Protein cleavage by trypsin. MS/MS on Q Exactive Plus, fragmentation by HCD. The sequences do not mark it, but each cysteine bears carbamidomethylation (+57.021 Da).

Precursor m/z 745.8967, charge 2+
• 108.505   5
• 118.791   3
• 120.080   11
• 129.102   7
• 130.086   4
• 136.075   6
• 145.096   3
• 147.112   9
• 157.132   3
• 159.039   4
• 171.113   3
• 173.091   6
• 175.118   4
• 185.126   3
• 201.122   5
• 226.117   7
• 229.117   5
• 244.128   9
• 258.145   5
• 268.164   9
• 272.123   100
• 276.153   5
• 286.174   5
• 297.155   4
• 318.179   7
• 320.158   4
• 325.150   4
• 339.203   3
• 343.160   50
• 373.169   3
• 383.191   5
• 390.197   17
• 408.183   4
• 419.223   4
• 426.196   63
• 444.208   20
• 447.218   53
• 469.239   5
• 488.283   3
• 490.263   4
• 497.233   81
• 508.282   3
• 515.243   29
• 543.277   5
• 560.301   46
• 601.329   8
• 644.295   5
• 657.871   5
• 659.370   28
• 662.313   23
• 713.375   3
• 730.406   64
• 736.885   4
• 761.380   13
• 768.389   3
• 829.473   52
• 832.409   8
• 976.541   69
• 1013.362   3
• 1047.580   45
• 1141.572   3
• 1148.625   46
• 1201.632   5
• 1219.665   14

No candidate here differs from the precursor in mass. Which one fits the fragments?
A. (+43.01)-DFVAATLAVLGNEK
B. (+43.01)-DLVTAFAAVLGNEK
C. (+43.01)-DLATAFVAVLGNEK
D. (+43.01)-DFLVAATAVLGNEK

Answer: C
The b and y ions that match come to 10 for A, 13 for B, 20 for C and 10 for D.

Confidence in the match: high
Fragment annotation: 120.080 (F immonium), 129.102 (y1-H2O), 130.086 (y1-NH3), 145.096 (AT-CO internal), 147.112 (y1), 157.132 (LA-CO internal), 159.039 (b1), 171.113 (VA internal), 173.091 (AT internal), 185.126 (LA internal), 244.128 (a2), 258.145 (y2-H2O), 268.164 (LAT-H2O internal), 272.123 (b2), 276.153 (y2), 286.174 (LAT internal), 318.179 (AFV internal), 320.158 (TAF internal), 325.150 (b3-H2O), 343.160 (b3), 373.169 (y3-NH3), 390.197 (y3), 426.196 (b4-H2O), 444.208 (b4), 447.218 (y4), 497.233 (b5-H2O), 515.243 (b5), 543.277 (y5-NH3), 560.301 (y5), 601.329 (y12-H2O++), 644.295 (b6-H2O), 657.871 (y13-H2O++), 659.370 (y6), 662.313 (b6), 713.375 (y7-NH3), 730.406 (y7), 736.885 (precursor-H2O++), 761.380 (b7), 829.473 (y8), 832.409 (b8), 976.541 (y9), 1047.580 (y10), 1148.625 (y11), 1219.665 (y12)